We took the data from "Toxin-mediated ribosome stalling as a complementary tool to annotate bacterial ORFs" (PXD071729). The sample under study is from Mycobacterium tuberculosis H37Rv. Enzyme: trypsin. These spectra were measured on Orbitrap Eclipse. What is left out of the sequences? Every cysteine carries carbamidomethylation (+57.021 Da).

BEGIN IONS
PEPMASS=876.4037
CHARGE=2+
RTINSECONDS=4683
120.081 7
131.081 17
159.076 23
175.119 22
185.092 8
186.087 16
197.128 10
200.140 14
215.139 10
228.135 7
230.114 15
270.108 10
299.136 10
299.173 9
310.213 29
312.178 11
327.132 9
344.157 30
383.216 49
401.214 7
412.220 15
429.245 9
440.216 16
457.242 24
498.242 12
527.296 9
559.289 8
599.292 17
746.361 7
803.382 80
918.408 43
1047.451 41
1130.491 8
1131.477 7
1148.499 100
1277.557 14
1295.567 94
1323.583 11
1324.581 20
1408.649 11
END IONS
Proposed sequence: SAANLFTEDGFTDAHR [99%]
Calculated monoisotopic mass: 1750.7911 Da | Precursor mass error: +1.0 ppm | Bond coverage: 14 of 15 | Protein's organism: Mycobacterium tuberculosis | Residues the ladder does not order: S1-A2
Matched peaks: 120.081 (Imm-F), 131.081 (a2), 159.076 (b2), 175.119 (y1), 186.087 (internal-AN), 200.140 (internal-NL-CO), 228.135 (internal-NL), 230.114 (b3), 299.173 (internal-ANL), 312.178 (y2), 327.132 (b4-NH3), 344.157 (b4), 383.216 (y3), 429.245 (a5), 440.216 (b5-NH3), 457.242 (b5), 498.242 (y4), 599.292 (y5), 746.361 (y6), 803.382 (y7), 918.408 (y8), 1047.451 (y9), 1130.491 (y10-H2O), 1131.477 (y10-NH3), 1148.499 (y10), 1277.557 (y11-H2O), 1295.567 (y11), 1408.649 (y12)